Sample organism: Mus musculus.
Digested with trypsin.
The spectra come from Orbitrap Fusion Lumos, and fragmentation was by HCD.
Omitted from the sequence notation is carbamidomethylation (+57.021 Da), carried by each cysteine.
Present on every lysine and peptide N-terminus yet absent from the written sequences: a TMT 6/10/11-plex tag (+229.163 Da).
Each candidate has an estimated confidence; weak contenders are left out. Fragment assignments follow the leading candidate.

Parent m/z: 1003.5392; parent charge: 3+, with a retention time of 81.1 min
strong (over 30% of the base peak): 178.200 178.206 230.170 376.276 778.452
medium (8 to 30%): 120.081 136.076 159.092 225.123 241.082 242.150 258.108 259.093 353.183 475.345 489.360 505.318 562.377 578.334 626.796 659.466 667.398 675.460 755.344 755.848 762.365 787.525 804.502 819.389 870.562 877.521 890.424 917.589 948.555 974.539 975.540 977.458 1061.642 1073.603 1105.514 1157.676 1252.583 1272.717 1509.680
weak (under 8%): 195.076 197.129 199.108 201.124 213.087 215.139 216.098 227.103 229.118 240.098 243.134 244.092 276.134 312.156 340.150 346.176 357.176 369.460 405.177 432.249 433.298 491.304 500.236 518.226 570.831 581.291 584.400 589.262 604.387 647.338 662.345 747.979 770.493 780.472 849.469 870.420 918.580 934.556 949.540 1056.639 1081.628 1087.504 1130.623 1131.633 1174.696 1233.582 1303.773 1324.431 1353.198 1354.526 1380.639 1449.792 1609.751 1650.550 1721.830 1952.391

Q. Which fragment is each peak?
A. {"y1": 376.276, "y2": 475.345, "y3": 562.377, "y4": 675.460, "y5": 804.502, "y6": 917.589, "y8": 1174.696, "b2": 432.249, "b4": 647.338, "b5": 762.365, "b6": 819.389, "b7": 890.424, "b8": 977.458, "b9": 1105.514, "b10": 1252.583, "b11": 1380.639, "b12": 1509.680, "b14": 1721.830, "b9-H2O": 1087.504, "int GAS": 216.098, "int DGA": 244.092, "int QEV": 357.176, "int FQE": 405.177, "int QELE": 500.236, "immonium F": 120.081, "whole tag": 230.170}

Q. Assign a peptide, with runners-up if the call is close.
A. AMSQDGASQFQEVILQELELSVK
Confidence: 99%

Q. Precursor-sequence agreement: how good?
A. Since the calculated m/z is 1003.5387, the error works out to +0.5 ppm.

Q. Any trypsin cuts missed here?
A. Missed cleavages: none.